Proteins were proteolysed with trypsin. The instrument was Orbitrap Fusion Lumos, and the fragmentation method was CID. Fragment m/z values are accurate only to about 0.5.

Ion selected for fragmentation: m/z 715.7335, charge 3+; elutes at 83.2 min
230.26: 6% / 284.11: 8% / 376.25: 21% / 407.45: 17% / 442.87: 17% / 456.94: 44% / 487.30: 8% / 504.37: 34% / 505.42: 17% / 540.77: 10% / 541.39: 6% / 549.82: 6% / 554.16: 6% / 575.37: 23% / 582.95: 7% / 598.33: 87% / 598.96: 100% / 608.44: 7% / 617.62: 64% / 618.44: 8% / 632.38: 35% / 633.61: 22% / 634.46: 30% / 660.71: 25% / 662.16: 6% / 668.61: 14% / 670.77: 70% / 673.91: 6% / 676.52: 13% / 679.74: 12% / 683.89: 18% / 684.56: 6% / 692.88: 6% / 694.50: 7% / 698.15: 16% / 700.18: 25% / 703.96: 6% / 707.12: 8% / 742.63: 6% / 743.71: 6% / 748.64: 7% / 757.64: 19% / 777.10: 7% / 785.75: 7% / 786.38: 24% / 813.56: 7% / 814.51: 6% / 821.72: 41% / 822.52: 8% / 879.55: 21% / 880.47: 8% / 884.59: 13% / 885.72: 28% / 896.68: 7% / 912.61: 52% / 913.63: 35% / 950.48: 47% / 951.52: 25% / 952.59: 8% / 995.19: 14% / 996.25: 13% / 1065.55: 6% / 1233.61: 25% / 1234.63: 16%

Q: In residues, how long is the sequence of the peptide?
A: The peptide has 17 residues.

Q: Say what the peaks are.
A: y1+ at 376.25; b6++ at 407.45; b7++ at 456.94; y2-NH3+ at 487.30; y2+ at 504.37; b9++ at 540.77; y3+ at 575.37; b10++ at 598.33; y10-H2O++ at 608.44; y10++ at 617.62; y4+ at 632.38; b5+ at 742.63; b13++ at 757.64; b14-H2O++ at 777.10; b14++ at 786.38; b6+ at 813.56; b15++ at 821.72; y6+ at 879.55; a7+ at 884.59; b16++ at 885.72; b7+ at 912.61; b7+ 13C at 913.63; y7+ at 950.48; y7+ 13C at 951.52; y8+ at 1065.55; y10+ at 1233.61; y10+ 13C at 1234.63

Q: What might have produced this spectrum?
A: (tmt)-RVGLSAVPADAC(cam)SGAQK(tmt) (0.99)